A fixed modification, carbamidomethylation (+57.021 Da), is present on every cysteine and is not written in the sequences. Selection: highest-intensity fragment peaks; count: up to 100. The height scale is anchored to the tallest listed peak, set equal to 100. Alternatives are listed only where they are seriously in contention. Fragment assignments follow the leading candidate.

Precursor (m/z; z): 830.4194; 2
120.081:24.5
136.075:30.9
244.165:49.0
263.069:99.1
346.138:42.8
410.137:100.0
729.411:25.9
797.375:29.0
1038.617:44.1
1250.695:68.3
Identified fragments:
ion	m/z
y2 +PK	244.165
y7	729.411
y10 +PVI	1038.617
y12 +PD	1250.695
b2 +M[+15.9949]D	263.069
b3 +F	410.137
b3-64	346.138
immonium F	120.081
Likeliest peptide: M[+15.9949]DFPDPVISVAVEPK [fairly confident]
Mods: oxidation on M1; Precursor mass error: +1.0 ppm; Bonds covered: 5 of 14; Residues the ladder does not order: M1-D2, P4-D5, P6-I8, S9-E13, P14-K15

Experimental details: Sample details: material: biological traces on historical clothing; extract: SDS-PAGE single band, trypsin digest. The sample was digested using trypsin. Data were collected on Orbitrap Astral.